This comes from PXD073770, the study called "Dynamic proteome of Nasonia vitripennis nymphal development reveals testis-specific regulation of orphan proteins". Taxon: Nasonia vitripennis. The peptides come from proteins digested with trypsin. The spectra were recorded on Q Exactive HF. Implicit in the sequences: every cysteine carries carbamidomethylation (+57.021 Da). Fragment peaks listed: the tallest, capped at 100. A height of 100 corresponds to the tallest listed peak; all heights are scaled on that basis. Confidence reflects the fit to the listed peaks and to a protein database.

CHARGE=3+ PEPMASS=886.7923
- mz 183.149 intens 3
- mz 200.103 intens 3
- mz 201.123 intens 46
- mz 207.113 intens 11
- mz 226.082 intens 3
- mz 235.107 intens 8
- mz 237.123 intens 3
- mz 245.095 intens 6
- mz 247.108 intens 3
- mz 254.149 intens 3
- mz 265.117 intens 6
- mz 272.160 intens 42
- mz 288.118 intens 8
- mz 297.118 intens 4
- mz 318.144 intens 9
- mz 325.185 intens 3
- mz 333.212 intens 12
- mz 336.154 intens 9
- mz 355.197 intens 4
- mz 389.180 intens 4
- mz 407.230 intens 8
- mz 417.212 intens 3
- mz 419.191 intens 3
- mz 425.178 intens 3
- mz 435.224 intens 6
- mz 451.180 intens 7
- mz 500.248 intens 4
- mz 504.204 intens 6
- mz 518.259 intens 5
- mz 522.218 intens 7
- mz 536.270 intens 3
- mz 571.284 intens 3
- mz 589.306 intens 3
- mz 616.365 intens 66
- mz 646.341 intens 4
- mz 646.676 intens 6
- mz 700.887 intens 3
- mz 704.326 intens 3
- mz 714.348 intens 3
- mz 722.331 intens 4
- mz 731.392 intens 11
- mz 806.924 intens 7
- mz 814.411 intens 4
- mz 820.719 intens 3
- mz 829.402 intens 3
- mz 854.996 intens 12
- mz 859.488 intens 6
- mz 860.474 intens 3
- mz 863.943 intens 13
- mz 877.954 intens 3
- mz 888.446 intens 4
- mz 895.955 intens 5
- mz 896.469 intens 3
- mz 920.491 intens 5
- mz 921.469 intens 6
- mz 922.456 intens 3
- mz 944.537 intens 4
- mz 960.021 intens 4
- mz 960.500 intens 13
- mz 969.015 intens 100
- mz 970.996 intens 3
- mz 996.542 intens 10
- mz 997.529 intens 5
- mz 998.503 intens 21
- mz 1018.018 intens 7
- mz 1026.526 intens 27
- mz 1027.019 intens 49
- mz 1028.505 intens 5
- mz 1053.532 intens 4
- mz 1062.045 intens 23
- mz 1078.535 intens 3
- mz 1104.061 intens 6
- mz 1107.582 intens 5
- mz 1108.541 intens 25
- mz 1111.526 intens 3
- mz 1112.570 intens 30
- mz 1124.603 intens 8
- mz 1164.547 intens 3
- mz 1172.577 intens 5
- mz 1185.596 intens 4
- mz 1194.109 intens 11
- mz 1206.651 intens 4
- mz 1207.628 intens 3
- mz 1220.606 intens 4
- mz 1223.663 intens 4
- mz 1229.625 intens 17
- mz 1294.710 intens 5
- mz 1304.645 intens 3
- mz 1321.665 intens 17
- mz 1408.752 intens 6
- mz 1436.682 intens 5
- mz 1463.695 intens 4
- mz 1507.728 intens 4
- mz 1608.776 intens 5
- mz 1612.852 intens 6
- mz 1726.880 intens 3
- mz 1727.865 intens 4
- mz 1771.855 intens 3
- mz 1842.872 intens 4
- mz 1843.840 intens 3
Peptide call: TVAYTADPINGFNAVQHKDPSVSVK (firm)
Theoretical neutral mass: 2657.3449 Da; Precursor mass error: +3.8 ppm; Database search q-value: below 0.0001; Protein match: Uncharacterized protein (100116929, A0A7M6UDT1); Position in protein: 89-113; Organism: Nasonia vitripennis; Measured neutral mass: 2657.355 Da; Order not shown by the fragments: T1-V2, G11-F12, P20-V22, S23-K25
Fragment matches:
b2+	201.123
int AY-CO	207.113
int AY	235.107
int YT-CO	237.123
int YT-H2O	247.108
b3-H2O+	254.149
int YT	265.117
b3+	272.160
int TAD	288.118
int AYT-H2O	318.144
int PIN	325.185
y3+	333.212
int AYT	336.154
a4+	407.230
b4-H2O+	417.212
b4+	435.224
int YTAD	451.180
b5-H2O+	518.259
b5+	536.270
y6+	616.365
b7-H2O+	704.326
b7+	722.331
y7+	731.392
y15++	806.924
y8+	859.488
y16++	863.943
y17++	920.491
y18-NH3++	960.500
y18++	969.015
y9+	996.542
y19-NH3++	1018.018
y19++	1026.526
y19++ 13C	1027.019
b10-H2O+	1028.505
y20-NH3++	1053.532
y20++	1062.045
y21-NH3++	1104.061
y10-NH3+	1107.582
y21++	1112.570
y10+	1124.603
y22-NH3++	1185.596
y22++	1194.109
y11-NH3+	1206.651
y23-H2O++	1220.606
y11+	1223.663
y23++	1229.625
y12+	1294.710
y13+	1408.752
y15+	1612.852
y16+	1726.880